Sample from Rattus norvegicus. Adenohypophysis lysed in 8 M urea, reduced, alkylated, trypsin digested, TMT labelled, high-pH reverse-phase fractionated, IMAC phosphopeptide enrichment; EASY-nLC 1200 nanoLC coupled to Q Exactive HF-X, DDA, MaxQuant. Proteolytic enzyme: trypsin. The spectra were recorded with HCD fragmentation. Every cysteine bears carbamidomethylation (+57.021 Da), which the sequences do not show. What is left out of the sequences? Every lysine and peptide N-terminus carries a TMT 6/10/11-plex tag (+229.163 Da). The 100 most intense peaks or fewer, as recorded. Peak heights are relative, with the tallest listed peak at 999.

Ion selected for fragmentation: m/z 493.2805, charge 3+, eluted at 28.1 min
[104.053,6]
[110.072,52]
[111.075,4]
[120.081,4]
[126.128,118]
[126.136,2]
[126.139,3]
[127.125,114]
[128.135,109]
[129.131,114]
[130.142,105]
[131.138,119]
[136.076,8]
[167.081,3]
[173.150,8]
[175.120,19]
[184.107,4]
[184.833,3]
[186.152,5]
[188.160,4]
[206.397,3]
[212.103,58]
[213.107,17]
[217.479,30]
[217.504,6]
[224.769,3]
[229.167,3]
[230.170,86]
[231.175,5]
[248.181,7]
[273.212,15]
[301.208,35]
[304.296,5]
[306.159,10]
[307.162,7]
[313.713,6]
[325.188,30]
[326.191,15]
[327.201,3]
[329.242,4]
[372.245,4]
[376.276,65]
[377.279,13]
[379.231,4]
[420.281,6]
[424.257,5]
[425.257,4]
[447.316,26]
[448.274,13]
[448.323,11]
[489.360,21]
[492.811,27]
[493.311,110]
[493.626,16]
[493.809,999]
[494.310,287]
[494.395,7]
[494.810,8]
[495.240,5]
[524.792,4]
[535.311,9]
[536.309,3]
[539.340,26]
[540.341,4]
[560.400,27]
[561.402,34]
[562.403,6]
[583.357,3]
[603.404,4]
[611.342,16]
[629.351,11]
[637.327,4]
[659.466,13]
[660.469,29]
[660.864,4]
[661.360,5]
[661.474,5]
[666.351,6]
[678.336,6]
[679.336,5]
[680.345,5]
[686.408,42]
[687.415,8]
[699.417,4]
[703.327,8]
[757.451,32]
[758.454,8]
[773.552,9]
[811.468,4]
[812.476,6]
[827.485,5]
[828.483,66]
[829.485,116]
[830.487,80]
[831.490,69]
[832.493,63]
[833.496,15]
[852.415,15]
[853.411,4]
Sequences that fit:
  AAYMADHLK, 0.99
Modified residues: only the fixed ones
Elemental formula: C61[13C]8H110N14[15N]2O17S
Calculated monoisotopic mass: 1476.8165 Da
Precursor mass error: +2.2 ppm
Bond coverage: 7 of 8
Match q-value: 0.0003
Source protein: POZ (BTB) and AT hook containing zinc finger 1 (Patz1, A0A0G2K420)
Order not fixed by the main ion series: A5-D6
Peaks accounted for:
m/z 376.28: y1
m/z 489.36: y2
m/z 313.71: y3++
m/z 301.21: b1
m/z 372.25: b2
m/z 535.31: b3
m/z 666.35: b4
m/z 852.42: b6
m/z 495.24: b7++
m/z 273.21: a1
m/z 104.05: imm M
m/z 110.07: imm H
m/z 136.08: imm Y
m/z 230.17: whole tag
m/z 126.13: tag reporter
m/z 126.14: tag reporter
m/z 127.13: tag reporter
m/z 128.14: tag reporter
m/z 129.13: tag reporter
m/z 130.14: tag reporter
m/z 131.14: tag reporter
m/z 111.08: imm H M+1
m/z 231.18: whole tag M+1
m/z 377.28: y1 M+1
m/z 536.31: b3 M+1
m/z 853.41: b6 M+1